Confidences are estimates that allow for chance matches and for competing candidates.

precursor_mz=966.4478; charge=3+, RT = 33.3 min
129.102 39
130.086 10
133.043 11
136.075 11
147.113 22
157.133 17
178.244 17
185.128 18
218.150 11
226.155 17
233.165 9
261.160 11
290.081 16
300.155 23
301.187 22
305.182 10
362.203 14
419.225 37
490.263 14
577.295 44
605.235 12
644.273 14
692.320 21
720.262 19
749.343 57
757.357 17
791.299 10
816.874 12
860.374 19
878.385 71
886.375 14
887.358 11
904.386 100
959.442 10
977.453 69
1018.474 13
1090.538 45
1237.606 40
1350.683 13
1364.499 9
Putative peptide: LADC(+57.02)SNKDPKEC(+57.02)EIFLVEGDSAGGSAK
Conf.: 0.99
PTMs: carbamidomethylation on C4 and carbamidomethylation on C12 | Calculated mass: 2896.3219 Da | Mass error: -0.1 ppm | Matched intensity: 87% | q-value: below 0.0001 | Protein's organism: Prevotella intermedia | Residues whose order the peaks leave open: L1-A2, C4-D8, P9-E13
Fragment annotation:
* 147.113 = y1
* 218.150 = y2
* 305.182 = y3
* 362.203 = y4
* 419.225 = y5
* 490.263 = y6
* 577.295 = y7
* 692.320 = y8
* 749.343 = y9
* 878.385 = y10
* 977.453 = y11
* 1090.538 = y12
* 1237.606 = y13
* 1350.683 = y14
* 185.128 = b2
* 300.155 = b3
* 904.386 = b8
* 129.102 = y1-H2O
* 130.086 = y1-NH3
* 860.374 = y10-H2O
* 959.442 = y11-H2O
* 886.375 = b8-H2O
* 887.358 = b8-NH3
* 157.133 = a2
* 226.155 = int. PK
* 233.165 = int. IF-CO
* 261.160 = int. IF
* 290.081 = int. EC(+57.02)
* 644.273 = int. PKEC(+57.02)E
* 757.357 = int. PKEC(+57.02)EI
* 133.043 = imm. C(cam)

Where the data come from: The specimen is from Prevotella intermedia ATCC 25611 = DSM 20706. Protease for the digest: trypsin. Spectra were acquired on Orbitrap Fusion Lumos.